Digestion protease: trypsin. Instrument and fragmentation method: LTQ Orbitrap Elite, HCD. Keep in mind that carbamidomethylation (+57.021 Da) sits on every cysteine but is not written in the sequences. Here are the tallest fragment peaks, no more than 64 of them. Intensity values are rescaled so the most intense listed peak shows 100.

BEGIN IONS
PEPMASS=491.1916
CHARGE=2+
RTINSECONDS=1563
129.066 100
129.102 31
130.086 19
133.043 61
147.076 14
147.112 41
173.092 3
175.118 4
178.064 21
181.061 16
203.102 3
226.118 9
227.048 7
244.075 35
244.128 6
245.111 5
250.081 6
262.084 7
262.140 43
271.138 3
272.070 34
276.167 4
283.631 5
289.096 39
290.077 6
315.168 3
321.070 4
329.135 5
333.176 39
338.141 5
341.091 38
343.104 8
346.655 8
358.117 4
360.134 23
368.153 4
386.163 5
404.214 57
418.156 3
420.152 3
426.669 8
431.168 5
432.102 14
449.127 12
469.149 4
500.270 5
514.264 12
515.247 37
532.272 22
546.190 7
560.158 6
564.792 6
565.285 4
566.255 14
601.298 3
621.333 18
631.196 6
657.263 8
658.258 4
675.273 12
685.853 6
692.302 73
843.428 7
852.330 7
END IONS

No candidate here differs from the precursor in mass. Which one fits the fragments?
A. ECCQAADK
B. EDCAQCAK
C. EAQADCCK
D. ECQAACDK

ECCQAADK (A). Totals of matched b and y ions: 10 for A, 3 for B, 3 for C and 7 for D.

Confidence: 99%
Interpreted peaks:
y1	147.112
y2	262.140
y3	333.176
y4	404.214
y5	532.272
y6	692.302
y6++	346.655
y7	852.330
y7++	426.669
b2	290.077
y1-H2O	129.102
y1-NH3	130.086
y2-H2O	244.128
y2-NH3	245.111
y3-H2O	315.168
y5-H2O	514.264
y5-NH3	515.247
y6-NH3	675.273
y6-NH3++	338.141
y7-NH3++	418.156
b2-H2O	272.070
b3-H2O	432.102
b4-H2O	560.158
b5-H2O	631.196
a2	262.084
internal-QAA	271.138
internal-CQ	289.096
internal-CC	321.070
internal-CQA	360.134
internal-QAAD	386.163
internal-CQAA	431.168
internal-CCQ	449.127
Imm-C(cam)	133.043